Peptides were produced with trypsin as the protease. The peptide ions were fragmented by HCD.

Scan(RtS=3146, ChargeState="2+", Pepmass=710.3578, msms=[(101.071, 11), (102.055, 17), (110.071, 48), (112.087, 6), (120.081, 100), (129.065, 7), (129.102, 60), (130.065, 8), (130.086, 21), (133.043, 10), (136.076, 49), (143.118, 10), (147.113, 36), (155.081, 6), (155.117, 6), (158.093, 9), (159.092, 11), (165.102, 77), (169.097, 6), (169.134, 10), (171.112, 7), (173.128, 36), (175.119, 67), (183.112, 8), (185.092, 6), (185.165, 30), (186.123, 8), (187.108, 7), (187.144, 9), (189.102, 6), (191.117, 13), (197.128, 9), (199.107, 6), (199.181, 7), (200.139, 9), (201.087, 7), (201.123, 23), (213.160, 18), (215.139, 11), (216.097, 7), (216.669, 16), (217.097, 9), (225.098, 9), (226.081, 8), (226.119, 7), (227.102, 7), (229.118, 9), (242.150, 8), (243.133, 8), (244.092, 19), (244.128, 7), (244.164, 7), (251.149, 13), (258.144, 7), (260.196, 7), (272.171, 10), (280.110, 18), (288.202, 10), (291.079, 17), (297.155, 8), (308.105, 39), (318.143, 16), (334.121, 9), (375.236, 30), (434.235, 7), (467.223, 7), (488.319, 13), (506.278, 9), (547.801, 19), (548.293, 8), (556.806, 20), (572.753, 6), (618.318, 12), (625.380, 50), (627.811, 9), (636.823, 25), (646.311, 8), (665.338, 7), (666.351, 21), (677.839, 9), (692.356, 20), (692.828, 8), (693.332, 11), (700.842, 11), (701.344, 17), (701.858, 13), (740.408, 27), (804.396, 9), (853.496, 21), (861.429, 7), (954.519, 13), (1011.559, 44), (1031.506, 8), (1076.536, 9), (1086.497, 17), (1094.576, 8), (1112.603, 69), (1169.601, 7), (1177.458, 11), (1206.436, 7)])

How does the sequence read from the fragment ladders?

The precursor m/z of 710.3578 at charge 2+ translates to a neutral mass of 1418.701 Da.

From a start of water plus a proton (19.018), the y ions read from the C-terminal end:
y1 175.119: +156.101 = R
y2 288.202: +113.083 = L/I
y3 375.236: +87.034 = S
y4 488.319: +113.083 = L/I
y5 625.380: +137.061 = H
y6 740.408: +115.028 = D
y7 853.496: +113.088 = L/I
y9 1011.559: +158.063 = tentatively A + S, or G + T, order unknown
y10 1112.603: +101.044 = T
From the end of the y ladder to the whole peptide (MH+): 307.11 = tentatively C(+57.02) + F, order unknown

Reading, N- to C-terminus: (307.11 Da)T(158.063 Da)LDHLSLR (unresolved stretches are given as masses). Leu and Ile weigh the same, so both are written L.

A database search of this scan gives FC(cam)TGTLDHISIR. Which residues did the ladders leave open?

FC(cam) accounts for the 307.11 gap (calc. 307.099).
GT accounts for the 158.063 gap (calc. 158.069).
Calculated mass 1418.698 Da; observed 1418.701 Da.

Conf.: 99%
Identified fragments: {"imm. H": 110.071, "imm. R-NH3": 112.087, "imm. F": 120.081, "imm. C(cam)": 133.043, "y1-NH3": 158.093, "int. IS-CO": 173.128, "y1": 175.119, "int. IS-H2O": 183.112, "int. TL-CO": 187.144, "int. TL-H2O": 197.128, "int. IS": 201.123, "int. TL": 215.139, "int. LD": 229.118, "int. HI": 251.149, "a2": 280.110, "y2": 288.202, "b2": 308.105, "y3": 375.236, "int. TLDH": 467.223, "y4": 488.319, "y9²⁺": 506.278, "y10-H2O²⁺": 547.801, "y10-NH3²⁺": 548.293, "y10²⁺": 556.806, "y5": 625.380, "y11-H2O²⁺": 627.811, "y11²⁺": 636.823, "prec-H2O²⁺": 701.344, "y6": 740.408, "y7": 853.496, "y9": 1011.559, "y10": 1112.603}